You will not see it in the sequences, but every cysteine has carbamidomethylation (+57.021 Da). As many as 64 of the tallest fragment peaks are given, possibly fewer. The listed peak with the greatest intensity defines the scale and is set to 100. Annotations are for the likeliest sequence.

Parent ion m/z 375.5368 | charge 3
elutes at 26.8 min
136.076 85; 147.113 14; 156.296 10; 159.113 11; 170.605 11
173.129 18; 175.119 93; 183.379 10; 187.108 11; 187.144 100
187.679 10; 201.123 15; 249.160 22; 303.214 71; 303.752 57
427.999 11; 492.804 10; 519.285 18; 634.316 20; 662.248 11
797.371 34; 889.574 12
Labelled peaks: 175.119 (y1); 303.214 (y2); 519.285 (y4); 634.316 (y5); 797.371 (y6); 187.144 (a2); 136.076 (imm(Y))
Assignment: TLIYDDTKR [75%] or TLIYDTN[Deamidated]KR [15%]
Different peptides fit this precursor.
Neutral mass: 1123.589 Da

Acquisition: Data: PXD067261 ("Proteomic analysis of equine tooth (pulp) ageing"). The sample was prepared from Equus caballus. Sample conditions: material: dental pulp of cheek tooth; extract: guanidine hydrochloride extract. The protein sample was treated with trypsin for digestion. Instrument | Q Exactive HF.